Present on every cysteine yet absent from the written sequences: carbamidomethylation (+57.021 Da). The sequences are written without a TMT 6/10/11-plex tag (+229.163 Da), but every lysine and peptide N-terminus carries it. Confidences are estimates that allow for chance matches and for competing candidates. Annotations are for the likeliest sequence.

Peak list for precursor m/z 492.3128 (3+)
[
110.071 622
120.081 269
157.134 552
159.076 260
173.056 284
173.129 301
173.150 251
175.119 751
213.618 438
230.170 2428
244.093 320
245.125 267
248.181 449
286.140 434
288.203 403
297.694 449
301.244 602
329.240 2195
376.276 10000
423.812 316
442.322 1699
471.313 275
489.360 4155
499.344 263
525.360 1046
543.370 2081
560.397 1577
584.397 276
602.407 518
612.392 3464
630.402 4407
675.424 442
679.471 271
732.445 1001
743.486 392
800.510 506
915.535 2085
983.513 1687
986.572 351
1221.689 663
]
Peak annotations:
* 376.276 = y1
* 489.360 = y2
* 560.397 = y3
* 675.424 = y4
* 732.445 = y5
* 329.240 = b1
* 442.322 = b2
* 543.370 = b3
* 630.402 = b4
* 743.486 = b5
* 800.510 = b6
* 915.535 = b7
* 986.572 = b8
* 525.360 = b3-H2O
* 612.392 = b4-H2O
* 301.244 = a1
* 602.407 = a4
* 173.056 = internal GD
* 244.093 = internal GDA
* 286.140 = internal LGD
* 230.170 = intact tag
Peptide call: VLTSLGDAIK
Assignment confidence: very strong
Next best: none found
Mods: only the fixed ones
Elemental formula: C61[13C]8H121N13[15N]2O19
Theoretical neutral mass: 1473.9172 Da
Backbone bonds with an ion: 9 of 9
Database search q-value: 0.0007
Protein's organism: Homo sapiens
Observed mass: 1473.917 Da

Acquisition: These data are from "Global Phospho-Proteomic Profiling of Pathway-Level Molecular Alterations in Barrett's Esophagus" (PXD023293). The sample comes from Homo sapiens. Sample conditions: material: esophageal biopsy; multiplexed: Barrett's esophagus, paired adjacent normal and non-Barrett's control biopsies. The digesting enzyme was trypsin. Tandem mass spectra were obtained on Q Exactive HF-X. Charge deconvolution was applied to those fragments whose charge was readable.